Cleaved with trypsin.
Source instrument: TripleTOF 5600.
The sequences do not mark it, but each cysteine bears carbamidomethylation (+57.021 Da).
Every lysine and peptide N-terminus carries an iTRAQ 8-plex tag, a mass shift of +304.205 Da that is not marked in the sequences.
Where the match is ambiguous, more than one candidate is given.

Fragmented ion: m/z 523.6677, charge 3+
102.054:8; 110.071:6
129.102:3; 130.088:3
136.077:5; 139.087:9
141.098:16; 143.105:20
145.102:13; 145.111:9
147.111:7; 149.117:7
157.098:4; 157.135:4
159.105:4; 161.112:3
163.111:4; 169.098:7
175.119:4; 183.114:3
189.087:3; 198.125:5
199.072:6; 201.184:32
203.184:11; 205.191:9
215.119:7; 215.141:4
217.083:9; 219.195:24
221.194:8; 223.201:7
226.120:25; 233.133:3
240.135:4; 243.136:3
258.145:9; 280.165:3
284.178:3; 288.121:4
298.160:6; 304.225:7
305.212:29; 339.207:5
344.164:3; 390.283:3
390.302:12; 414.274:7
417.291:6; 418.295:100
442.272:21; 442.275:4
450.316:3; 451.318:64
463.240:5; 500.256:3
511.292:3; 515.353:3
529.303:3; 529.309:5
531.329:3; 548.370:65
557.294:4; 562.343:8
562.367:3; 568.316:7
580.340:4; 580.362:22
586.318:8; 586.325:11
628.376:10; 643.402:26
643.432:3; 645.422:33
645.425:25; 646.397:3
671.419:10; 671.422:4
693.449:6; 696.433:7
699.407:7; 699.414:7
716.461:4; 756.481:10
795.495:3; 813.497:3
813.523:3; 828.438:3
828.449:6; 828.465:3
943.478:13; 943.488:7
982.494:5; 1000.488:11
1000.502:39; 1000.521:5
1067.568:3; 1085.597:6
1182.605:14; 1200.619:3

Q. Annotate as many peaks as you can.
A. 451.32 is y1 +K, 548.37 is y2 +P, 645.43 is y3 +P, 716.46 is y4 +A, 813.52 is y5 +P, 418.30 is b1 +I, 515.35 is b2 +P, 643.40 is b3 +Q, 756.48 is b4 +L, 390.30 is a1, 305.21 is tag ion

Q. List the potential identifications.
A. IPQLPAPPK, probability 99%

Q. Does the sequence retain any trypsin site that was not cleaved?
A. No, none.

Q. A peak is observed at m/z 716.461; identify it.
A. m/z 716.461 = y4; the last 4 residues (APPK), charge 1+.

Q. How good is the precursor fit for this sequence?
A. The calculated m/z is 523.6710, so the error is -6.3 ppm.

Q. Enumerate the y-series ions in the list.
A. y1, y2, y3, y4 and y5.